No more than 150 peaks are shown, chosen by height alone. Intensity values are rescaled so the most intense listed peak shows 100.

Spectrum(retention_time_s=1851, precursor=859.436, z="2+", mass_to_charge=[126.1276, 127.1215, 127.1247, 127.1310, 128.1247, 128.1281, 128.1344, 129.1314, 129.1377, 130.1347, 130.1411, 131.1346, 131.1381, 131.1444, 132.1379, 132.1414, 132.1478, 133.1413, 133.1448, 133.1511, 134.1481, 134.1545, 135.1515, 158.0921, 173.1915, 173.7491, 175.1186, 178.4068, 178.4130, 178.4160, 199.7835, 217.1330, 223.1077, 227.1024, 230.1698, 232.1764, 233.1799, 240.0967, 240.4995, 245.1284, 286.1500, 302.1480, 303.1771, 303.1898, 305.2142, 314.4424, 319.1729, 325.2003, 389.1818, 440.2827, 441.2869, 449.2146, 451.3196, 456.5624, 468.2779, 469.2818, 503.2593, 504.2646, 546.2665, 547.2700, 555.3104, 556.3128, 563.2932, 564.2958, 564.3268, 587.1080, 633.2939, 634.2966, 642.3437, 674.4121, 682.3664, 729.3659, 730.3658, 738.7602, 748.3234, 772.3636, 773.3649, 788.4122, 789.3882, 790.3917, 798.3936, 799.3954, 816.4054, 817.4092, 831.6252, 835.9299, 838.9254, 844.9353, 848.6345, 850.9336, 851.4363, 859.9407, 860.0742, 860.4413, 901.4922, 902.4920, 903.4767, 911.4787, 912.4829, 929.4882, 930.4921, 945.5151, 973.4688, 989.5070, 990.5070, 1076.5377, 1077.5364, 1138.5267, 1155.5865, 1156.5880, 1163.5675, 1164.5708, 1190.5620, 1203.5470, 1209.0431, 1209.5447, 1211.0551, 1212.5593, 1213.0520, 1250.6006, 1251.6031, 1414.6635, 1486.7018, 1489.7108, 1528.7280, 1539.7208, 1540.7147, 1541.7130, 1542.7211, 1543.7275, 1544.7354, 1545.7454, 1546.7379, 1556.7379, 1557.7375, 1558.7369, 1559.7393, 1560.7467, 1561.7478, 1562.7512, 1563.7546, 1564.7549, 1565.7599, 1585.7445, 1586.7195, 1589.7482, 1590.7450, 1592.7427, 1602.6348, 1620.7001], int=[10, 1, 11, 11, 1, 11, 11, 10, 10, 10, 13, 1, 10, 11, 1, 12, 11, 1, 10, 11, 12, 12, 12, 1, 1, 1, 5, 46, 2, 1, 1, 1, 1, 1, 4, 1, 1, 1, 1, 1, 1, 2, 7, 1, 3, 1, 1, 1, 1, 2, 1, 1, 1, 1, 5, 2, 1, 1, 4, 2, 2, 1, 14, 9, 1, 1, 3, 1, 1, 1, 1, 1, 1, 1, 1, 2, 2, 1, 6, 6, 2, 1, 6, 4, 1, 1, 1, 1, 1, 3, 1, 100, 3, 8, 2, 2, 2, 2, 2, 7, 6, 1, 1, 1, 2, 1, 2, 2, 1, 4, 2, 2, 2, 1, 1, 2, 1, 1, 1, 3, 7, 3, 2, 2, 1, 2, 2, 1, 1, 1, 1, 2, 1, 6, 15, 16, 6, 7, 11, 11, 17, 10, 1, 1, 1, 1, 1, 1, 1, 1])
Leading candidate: [+304.2071]-YSSSSIPEPFGSR
Match probability: 0.99
Modified residues: a TMTpro tag on the N-terminus; Formula: C70[13C]7H117N17[15N]2O25; Calculated mass: 1716.8644 Da; Intensity explained: 46%; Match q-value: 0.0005; Organism: Homo sapiens; Observed mass: 1716.857 Da; Stretches of unproven order: P7-E8, P9-F10, G11-S12
Labelled peaks: [(175.1186, "y1"), (319.1729, "y3"), (563.2932, "y5"), (789.3882, "y7"), (989.5070, "y9"), (1076.5377, "y10"), (1163.5675, "y11"), (1250.6006, "y12"), (468.2779, "b1"), (555.3104, "b2"), (642.3437, "b3"), (816.4054, "b5"), (929.4882, "b6"), (1155.5865, "b8"), (158.0921, "y1-NH3"), (302.1480, "y3-NH3"), (449.2146, "y4-NH3"), (546.2665, "y5-NH3"), (772.3636, "y7-NH3"), (798.3936, "b5-H2O"), (911.4787, "b6-H2O"), (440.2827, "a1"), (788.4122, "a5"), (901.4922, "a6"), (850.9336, "p-NH3++"), (389.1818, "int(PFGS)"), (305.2142, "cleaved tag"), (126.1276, "tag reporter"), (127.1215, "tag reporter"), (127.1247, "tag reporter"), (127.1310, "tag reporter"), (128.1247, "tag reporter"), (128.1281, "tag reporter"), (128.1344, "tag reporter"), (129.1314, "tag reporter"), (129.1377, "tag reporter"), (130.1347, "tag reporter"), (130.1411, "tag reporter"), (131.1346, "tag reporter"), (131.1381, "tag reporter"), (131.1444, "tag reporter"), (132.1379, "tag reporter"), (132.1414, "tag reporter"), (132.1478, "tag reporter"), (133.1413, "tag reporter"), (133.1448, "tag reporter"), (133.1511, "tag reporter"), (134.1481, "tag reporter"), (134.1545, "tag reporter"), (135.1515, "tag reporter"), (441.2869, "a1 iso1"), (469.2818, "b1 iso1"), (547.2700, "y5-NH3 iso1"), (556.3128, "b2 iso1"), (564.2958, "y5 iso1"), (799.3954, "b5-H2O iso1"), (817.4092, "b5 iso1"), (851.4363, "p-NH3++ iso1"), (902.4920, "a6 iso1"), (912.4829, "b6-H2O iso1"), (930.4921, "b6 iso1"), (1164.5708, "y11 iso1")]

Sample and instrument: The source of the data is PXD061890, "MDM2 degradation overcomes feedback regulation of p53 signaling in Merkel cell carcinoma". Material from Homo sapiens was analysed. The protein sample was treated with trypsin for digestion. Precursors were fragmented using HCD; instrument: Orbitrap Fusion Lumos.